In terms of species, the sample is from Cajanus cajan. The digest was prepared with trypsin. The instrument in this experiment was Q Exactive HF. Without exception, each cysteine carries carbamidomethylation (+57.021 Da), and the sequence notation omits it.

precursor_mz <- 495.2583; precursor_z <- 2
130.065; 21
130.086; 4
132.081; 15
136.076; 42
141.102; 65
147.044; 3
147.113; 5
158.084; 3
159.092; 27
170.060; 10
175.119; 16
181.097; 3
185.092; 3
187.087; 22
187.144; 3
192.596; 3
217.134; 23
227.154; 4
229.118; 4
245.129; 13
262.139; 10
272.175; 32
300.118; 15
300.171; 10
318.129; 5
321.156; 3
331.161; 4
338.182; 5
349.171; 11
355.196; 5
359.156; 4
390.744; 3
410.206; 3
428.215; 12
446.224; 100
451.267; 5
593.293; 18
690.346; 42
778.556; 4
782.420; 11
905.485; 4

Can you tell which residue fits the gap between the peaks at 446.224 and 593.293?
The gap comes to 147.069. The residue that fits is phenylalanine (F), residue mass 147.068.

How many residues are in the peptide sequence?
Residues: 8.

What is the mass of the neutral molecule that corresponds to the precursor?
M = (m/z − 1.00728) × 2 = 988.502 Da.

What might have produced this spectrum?
LWPFPSDK
Confidence in the match: very strong, 98%

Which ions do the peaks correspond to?
| m/z | ion |
|---|---|
| 130.086 | y1-NH3+ |
| 147.113 | y1+ |
| 159.092 | W immonium |
| 185.092 | internal-PS |
| 217.134 | internal-PF-CO |
| 245.129 | internal-PF |
| 262.139 | y2+ |
| 272.175 | a2+ |
| 300.118 | internal-PSD |
| 300.171 | b2+ |
| 331.161 | y3-H2O+ |
| 349.171 | y3+ |
| 428.215 | y4-H2O+ |
| 446.224 | y4+ |
| 593.293 | y5+ |
| 690.346 | y6+ |

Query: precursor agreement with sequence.
+0.2 ppm, based on a calculated m/z of 495.2582.

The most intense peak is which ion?
m/z 446.224 is due to y4+, that is, the last 4 residues (PSDK), charge 1+.